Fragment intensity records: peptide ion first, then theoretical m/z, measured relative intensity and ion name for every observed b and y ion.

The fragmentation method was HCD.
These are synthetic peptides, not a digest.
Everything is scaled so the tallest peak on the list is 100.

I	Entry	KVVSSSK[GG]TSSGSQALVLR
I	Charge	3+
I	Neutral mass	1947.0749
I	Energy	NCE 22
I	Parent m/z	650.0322
m/z          RA           Ion
======================================
175.119      15           y1
228.171      14           b2
288.203      24           y2
327.239      40           b3
387.271      28           y3
393.745      13           y7^2
414.271      9            b4
466.264      23           b8^2
500.355      36           y4
509.780      24           b9^2
553.296      23           b10^2
571.393      50           y5
581.807      16           b11^2
625.323      19           b12^2
680.881      9            y12^2
689.352      35           b13^2
699.451      26           y6
724.397      16           y13^2
724.871      30           b14^2
767.913      18           y14^2
781.413      16           b15^2
786.483      22           y7
811.429      53           y15^2
843.505      77           y8
860.963      100          y16^2
887.489      19           b17^2
910.497      63           y17^2
930.537      51           y9
931.521      30           b8
1017.569     33           y10
1118.616     20           y11
//

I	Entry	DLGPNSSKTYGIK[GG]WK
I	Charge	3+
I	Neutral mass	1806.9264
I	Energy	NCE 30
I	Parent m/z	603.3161
m/z          RA           Ion
======================================
147.113      12           y1
229.118      40           b2
286.140      11           b3
333.192      22           y2
344.711      2            y4^2
373.221      2            y5^2
383.193      2            b4
454.753      2            y6^2
575.330      35           y3
688.414      11           y4
713.378      8            y11^2
745.436      44           y5
761.904      54           y12^2
790.415      100          y13^2
900.442      4            b9
908.499      21           y6
1009.547     21           y7
1425.749     3            y11
//

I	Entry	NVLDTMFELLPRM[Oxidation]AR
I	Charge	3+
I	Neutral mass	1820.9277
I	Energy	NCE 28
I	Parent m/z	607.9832
m/z          RA           Ion
======================================
214.119      18           b2
327.203      4            b3
436.760      1            y7^2
574.816      4            y9^2
640.336      5            y10^2
690.860      16           y11^2
748.373      37           y12^2
804.915      100          y13^2
854.450      1            y14^2
//

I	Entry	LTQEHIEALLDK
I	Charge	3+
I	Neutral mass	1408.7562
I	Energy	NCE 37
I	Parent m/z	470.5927
m/z          RA           Ion
======================================
147.113      100          y1
215.139      17           b2
262.140      98           y2
375.224      45           y3
469.769      26           y8^2
488.308      17           y4
534.290      3            y9^2
559.345      24           y5
609.299      22           b5
648.843      13           y11^2
688.388      38           y6
801.472      31           y7
851.426      5            b7
922.463      26           b8
938.531      20           y8
1067.573     11           y9
//

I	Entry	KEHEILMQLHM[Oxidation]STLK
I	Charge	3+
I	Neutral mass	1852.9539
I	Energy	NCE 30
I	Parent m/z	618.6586
m/z          RA           Ion
======================================
147.113      100          y1
258.145      33           b2
260.197      17           y2
366.689      33           y6^2
395.204      8            b3
441.231      8            b7^2
505.260      33           b8^2
552.781      8            y9^2
595.312      33           y5
609.323      42           y10^2
630.332      17           b10^2
637.330      42           b5
665.865      8            y11^2
703.850      25           b11^2
730.386      25           y12^2
732.371      75           y6
750.414      25           b6
797.889      25           b13^2
798.915      58           y13^2
845.455      58           y7
854.431      25           b14^2
863.437      33           y14^2
881.455      42           b7
973.514      58           y8
1009.514     33           b8
1104.554     8            y9
1122.598     8            b9
//

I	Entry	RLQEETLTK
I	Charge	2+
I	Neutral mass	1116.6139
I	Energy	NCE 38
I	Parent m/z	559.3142
m/z          RA           Ion
======================================
147.113      51           y1
248.160      64           y2
264.150      2            b4^2
270.192      7            b2
328.672      3            b5^2
361.245      6            y3
379.196      9            b6^2
398.251      14           b3
462.292      6            y4
486.261      6            b8^2
527.294      30           b4
591.335      2            y5
656.336      63           b5
720.377      2            y6
757.384      100          b6
870.468      50           b7
961.520      1            y8
971.516      16           b8
//

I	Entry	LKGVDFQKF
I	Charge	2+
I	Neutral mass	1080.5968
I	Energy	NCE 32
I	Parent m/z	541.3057
m/z          RA           Ion
======================================
166.086      21           y1
242.186      24           b2
257.155      8            b5^2
294.181      44           y2
299.208      3            b3
398.276      2            b4
422.240      8            y3
484.764      45           y8^2
513.303      11           b5
569.308      15           y4
660.372      6            b6
684.335      18           y5
783.404      5            y6
788.430      17           b7
840.425      100          y7
916.525      3            b8
968.520      12           y8
//

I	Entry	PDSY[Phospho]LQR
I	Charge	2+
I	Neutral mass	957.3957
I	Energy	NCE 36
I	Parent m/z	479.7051
m/z          RA           Ion
======================================
175.119      30           y1
213.087      22           b2
300.119      6            b3
303.178      12           y2
416.262      13           y3
543.149      3            b4
656.233      2            b5
659.291      11           y4
746.323      75           y5
861.350      100          y6
//

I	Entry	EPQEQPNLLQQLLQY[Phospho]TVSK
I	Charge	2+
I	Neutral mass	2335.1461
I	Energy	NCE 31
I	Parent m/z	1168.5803
m/z          RA           Ion
======================================
147.113      6            y1
234.145      38           y2
333.213      14           y3
355.161      20           b3
434.261      34           y4
484.204      16           b4
612.262      37           b5
677.291      48           y5
805.349      45           y6
862.953      28           y14^2
918.433      100          y7
936.442      7            b8
1031.517     42           y8
1049.526     9            b9
1159.576     14           y9
1177.585     9            b10
1287.634     9            y10
1305.643     2            b11
1400.719     34           y11
1418.727     3            b12
1513.803     11           y12
1531.812     2            b13
1627.845     8            y13
1724.898     47           y14
//

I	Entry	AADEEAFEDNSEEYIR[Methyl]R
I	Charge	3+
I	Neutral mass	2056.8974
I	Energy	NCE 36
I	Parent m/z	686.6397
m/z          RA           Ion
======================================
143.081      35           b2
175.119      27           y1
258.108      31           b3
311.195      5            y4^2
375.716      6            y5^2
387.151      7            b4
483.754      6            y7^2
516.194      2            b5
540.775      87           y8^2
598.289      34           y9^2
621.383      6            y4
662.810      40           y10^2
736.344      69           y11^2
750.426      4            y5
771.863      100          y12^2
836.384      53           y13^2
900.905      34           y14^2
958.419      54           y15^2
993.937      5            y16^2
1080.543     1            y8
//

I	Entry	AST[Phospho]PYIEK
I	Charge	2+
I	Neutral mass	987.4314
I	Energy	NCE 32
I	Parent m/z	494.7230
m/z          RA           Ion
======================================
147.113      19           y1
159.076      14           b2
276.155      14           y2
325.181      36           y5^2
340.090      8            b3
389.239      19           y3
459.204      2            y7^2
552.303      22           y4
649.356      100          y5
830.370      3            y6
917.402      4            y7
//

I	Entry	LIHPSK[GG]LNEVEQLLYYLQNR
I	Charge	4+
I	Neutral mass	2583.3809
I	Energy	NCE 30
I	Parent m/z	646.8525
m/z          RA           Ion
======================================
175.119      8            y1
227.175      4            b2
265.656      2            y4^2
289.162      7            y2
347.188      8            y5^2
364.234      22           b3
417.220      49           y3
428.719      7            y6^2
501.604      2            b12^3
530.305      68           y4
573.817      4            b9^2
623.351      11           b10^2
687.872      17           b11^2
693.368      84           y5
751.902      56           b12^2
808.444      78           b13^2
841.431      4            y13^2
856.431      100          y6
864.986      33           b14^2
946.517      12           b15^2
969.515      10           y7
1028.049     4            b16^2
1245.695     4            b10
//

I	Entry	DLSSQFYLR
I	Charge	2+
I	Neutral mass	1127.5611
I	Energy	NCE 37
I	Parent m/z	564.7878
m/z          RA           Ion
======================================
175.119      24           y1
229.118      24           b2
288.203      11           y2
316.150      3            b3
451.266      14           y3
598.335      36           y4
726.393      19           y5
813.425      38           y6
900.457      100          y7
//

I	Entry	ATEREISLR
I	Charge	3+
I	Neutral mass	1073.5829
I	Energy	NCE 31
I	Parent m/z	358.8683
m/z          RA           Ion
======================================
173.092      7            b2
175.119      34           y1
288.203      6            y2
375.235      28           y3
387.235      20           y6^2
451.756      65           y7^2
458.236      3            b4
488.319      8            y4
502.280      100          y8^2
587.278      5            b5
617.362      9            y5
//